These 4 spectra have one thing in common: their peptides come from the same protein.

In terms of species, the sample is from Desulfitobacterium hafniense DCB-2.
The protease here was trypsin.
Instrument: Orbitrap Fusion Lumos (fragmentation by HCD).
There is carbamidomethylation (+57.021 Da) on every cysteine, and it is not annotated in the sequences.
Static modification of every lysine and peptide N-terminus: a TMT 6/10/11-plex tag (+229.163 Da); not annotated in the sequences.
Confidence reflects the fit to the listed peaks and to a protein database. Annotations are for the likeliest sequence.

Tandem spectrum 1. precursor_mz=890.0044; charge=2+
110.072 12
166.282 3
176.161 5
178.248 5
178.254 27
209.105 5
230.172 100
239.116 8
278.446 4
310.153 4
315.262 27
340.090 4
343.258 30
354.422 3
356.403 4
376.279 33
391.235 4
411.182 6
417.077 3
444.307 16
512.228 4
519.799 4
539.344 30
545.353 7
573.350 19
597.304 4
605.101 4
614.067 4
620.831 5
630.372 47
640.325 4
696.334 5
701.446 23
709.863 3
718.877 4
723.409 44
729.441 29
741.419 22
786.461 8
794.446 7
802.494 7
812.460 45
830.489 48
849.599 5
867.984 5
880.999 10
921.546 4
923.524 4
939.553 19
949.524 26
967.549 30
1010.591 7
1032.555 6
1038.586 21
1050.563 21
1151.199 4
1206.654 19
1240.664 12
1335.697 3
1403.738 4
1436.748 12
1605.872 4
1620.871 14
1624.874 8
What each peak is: 230.172 -> tag ion; 830.489 -> b6+; 630.372 -> b4+; 812.460 -> y4+; 723.409 -> y3-H2O+; 376.279 -> y1+; 343.258 -> b1+; 967.549 -> b7+; 539.344 -> y2+; 729.441 -> b5+; 315.262 -> a1+; 949.524 -> y5+; 701.446 -> a5+; 741.419 -> y3+; 1050.563 -> y6+; 1038.586 -> b8+; 573.350 -> b3+; 939.553 -> a7+; 1206.654 -> y8+; 444.307 -> b2+; 1436.748 -> y10+; 110.072 -> immonium H; 1240.664 -> b9+; 880.999 -> parent-H2O++; 239.116 -> TH internal; 545.353 -> a3+; 802.494 -> a6+; 794.446 -> y4-H2O+; 1010.591 -> a8+; 1032.555 -> y6-H2O+; 411.182 -> HAW(ox) internal; 209.105 -> HA internal; 620.831 -> b9++; 512.228 -> THAW(ox) internal; 519.799 -> b8++; 1403.738 -> b10+; 310.153 -> THA internal; 718.877 -> y10++; 1335.697 -> y9+
Possible peptides:
1. ITEGVTHAW(ox)YK - 90%

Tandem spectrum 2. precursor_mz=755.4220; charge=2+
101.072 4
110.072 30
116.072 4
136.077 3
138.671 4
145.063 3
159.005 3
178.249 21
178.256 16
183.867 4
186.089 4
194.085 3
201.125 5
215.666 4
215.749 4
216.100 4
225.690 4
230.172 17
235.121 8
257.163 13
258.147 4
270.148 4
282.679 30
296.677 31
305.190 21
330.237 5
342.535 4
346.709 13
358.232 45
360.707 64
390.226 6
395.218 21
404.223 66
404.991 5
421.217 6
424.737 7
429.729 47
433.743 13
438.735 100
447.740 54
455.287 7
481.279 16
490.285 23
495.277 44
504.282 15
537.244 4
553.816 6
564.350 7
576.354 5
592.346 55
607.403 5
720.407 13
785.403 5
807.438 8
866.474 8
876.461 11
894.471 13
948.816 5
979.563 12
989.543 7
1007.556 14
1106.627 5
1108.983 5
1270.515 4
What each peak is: 438.735 -> b6-H2O++; 592.346 -> b3+; 447.740 -> b6++; 358.232 -> b1+; 495.277 -> b7-H2O++; 110.072 -> immonium H; 230.172 -> tag ion; 504.282 -> b7++; 1007.556 -> b7+; 720.407 -> b4+; 894.471 -> b6+; 979.563 -> a7+; 876.461 -> b6-H2O+; 807.438 -> b5+; 866.474 -> a6+; 235.121 -> PH internal; 455.287 -> b2+; 564.350 -> a3+; 989.543 -> b7-H2O+; 553.816 -> b8++; 330.237 -> a1+; 201.125 -> y2-H2O+; 1106.627 -> b8+; 101.072 -> immonium Q; 258.147 -> y3-H2O+; 537.244 -> PHQSS internal; 216.100 -> QS internal; 186.089 -> AGG internal
Possible peptides:
1. QPHQSSIVAGGVT - 99%

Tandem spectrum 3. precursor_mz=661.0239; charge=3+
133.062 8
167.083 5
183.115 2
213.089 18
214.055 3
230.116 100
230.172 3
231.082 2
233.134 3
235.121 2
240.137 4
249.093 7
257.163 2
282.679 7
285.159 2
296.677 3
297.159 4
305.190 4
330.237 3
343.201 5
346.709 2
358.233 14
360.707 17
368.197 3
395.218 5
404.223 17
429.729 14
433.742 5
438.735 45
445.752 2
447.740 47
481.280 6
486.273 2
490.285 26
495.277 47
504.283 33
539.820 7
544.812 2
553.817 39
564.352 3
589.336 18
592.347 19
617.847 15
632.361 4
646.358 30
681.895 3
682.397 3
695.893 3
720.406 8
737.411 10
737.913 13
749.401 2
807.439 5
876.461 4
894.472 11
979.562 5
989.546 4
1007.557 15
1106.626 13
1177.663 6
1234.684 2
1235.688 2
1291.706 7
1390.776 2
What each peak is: 230.116 -> y2+; 495.277 -> b7-H2O++; 447.740 -> b6++; 438.735 -> b6-H2O++; 553.817 -> b8++; 504.283 -> b7++; 646.358 -> b11++; 592.347 -> b3+; 589.336 -> b9++; 213.089 -> y2-NH3+; 404.223 -> b5++; 360.707 -> b4++; 617.847 -> b10++; 1007.557 -> b7+; 358.233 -> b1+; 737.913 -> b13-H2O++ isotope; 1106.626 -> b8+; 894.472 -> b6+; 737.411 -> b13-H2O++; 720.406 -> b4+; 133.062 -> y1+; 249.093 -> TM(ox) internal; 1291.706 -> b11+; 1177.663 -> b9+; 343.201 -> y3+; 979.562 -> a7+; 807.439 -> b5+; 395.218 -> b5-H2O++; 989.546 -> b7-H2O+; 296.677 -> b3++; 564.352 -> a3+; 230.172 -> tag ion; 695.893 -> b12++; 330.237 -> a1+; 1235.688 -> b10+ isotope; 1234.684 -> b10+; 544.812 -> b8-H2O++; 231.082 -> TM(ox)-H2O internal; 235.121 -> PH internal; 285.159 -> VAGG internal; 1390.776 -> b12+
Possible peptides:
1. QPHQSSIVAGGVTM(ox)LPN - 99%

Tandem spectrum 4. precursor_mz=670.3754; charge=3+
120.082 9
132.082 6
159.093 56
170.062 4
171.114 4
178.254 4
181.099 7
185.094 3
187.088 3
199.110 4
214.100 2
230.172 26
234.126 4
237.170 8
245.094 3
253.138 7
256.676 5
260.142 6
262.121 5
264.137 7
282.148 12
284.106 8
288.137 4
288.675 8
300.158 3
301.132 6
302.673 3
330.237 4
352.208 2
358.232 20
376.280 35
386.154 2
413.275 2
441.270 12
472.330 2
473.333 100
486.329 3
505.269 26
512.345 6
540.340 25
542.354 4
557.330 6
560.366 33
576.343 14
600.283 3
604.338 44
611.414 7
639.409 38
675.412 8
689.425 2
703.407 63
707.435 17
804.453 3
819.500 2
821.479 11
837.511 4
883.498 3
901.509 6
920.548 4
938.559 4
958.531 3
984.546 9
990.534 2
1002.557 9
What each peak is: 473.333 -> y2+; 703.407 -> b4+; 159.093 -> immonium W; 604.338 -> b3+; 639.409 -> b4-CH4SO+; 376.280 -> y1+; 560.366 -> y3+; 230.172 -> tag ion; 505.269 -> b2+; 540.340 -> b3-CH4SO+; 358.232 -> b1+; 707.435 -> y4+; 576.343 -> a3+; 282.148 -> PTT-H2O internal; 441.270 -> b2-CH4SO+; 821.479 -> y5+; 984.546 -> b7-H2O+; 1002.557 -> b7+; 120.082 -> immonium F; 675.412 -> a4+; 237.170 -> y2++; 181.099 -> PT-H2O internal; 901.509 -> b6+; 260.142 -> TW-CO internal; 301.132 -> WN internal; 262.121 -> NF internal; 288.137 -> TW internal; 542.354 -> y3-H2O+; 837.511 -> b6-CH4SO+; 234.126 -> NF-CO internal; 330.237 -> a1+; 171.114 -> PT-CO internal; 938.559 -> b7-CH4SO+; 199.110 -> PT internal; 883.498 -> b6-H2O+; 804.453 -> y5-NH3+; 185.094 -> SP internal; 300.158 -> PTT internal; 600.283 -> PTTWN internal; 689.425 -> y4-H2O+; 990.534 -> y6-NH3+
Possible peptides:
1. QM(ox)VVPTTWNFSPK - 99%

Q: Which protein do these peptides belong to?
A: Hydrogen:quinone oxidoreductase (Dhaf_2742, B8FWF6).

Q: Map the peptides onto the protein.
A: QPHQSSIVAGGVT (195-207), QPHQSSIVAGGVTMLPN (195-211), ITEGVTHAWYK (298-308), QMVVPTTWNFSPK (448-460).

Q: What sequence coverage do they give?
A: Coverage: 41 of 518 residues, 8%.